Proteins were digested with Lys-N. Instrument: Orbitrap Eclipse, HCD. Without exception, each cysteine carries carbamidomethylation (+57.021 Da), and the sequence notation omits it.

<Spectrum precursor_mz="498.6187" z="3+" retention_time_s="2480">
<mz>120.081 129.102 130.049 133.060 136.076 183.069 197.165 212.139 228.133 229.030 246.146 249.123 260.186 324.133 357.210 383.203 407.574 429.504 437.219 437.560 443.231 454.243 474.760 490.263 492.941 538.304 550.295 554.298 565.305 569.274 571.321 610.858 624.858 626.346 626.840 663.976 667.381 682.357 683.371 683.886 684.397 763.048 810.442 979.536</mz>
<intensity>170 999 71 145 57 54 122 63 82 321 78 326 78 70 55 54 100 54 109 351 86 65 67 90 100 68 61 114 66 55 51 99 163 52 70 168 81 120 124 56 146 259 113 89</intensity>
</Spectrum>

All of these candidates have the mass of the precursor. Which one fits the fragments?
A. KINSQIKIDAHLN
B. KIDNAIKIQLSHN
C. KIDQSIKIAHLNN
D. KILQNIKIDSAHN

Candidate A: KINSQIKIDAHLN. Matched ions (b and y): 12 for A, 4 for B, 5 for C and 3 for D.

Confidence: 0.99
Matched peaks: {"133.060": "y1", "246.146": "y2", "383.203": "y3", "454.243": "y4", "569.274": "y5", "682.357": "y6", "810.442": "y7", "626.840": "y11++", "683.371": "y12++", "571.321": "b5", "684.397": "b6", "624.858": "b11++", "228.133": "y2-H2O", "437.219": "y4-NH3", "554.298": "b5-NH3", "667.381": "b6-NH3", "492.941": "precursor-NH3+++", "324.133": "internal-DAH"}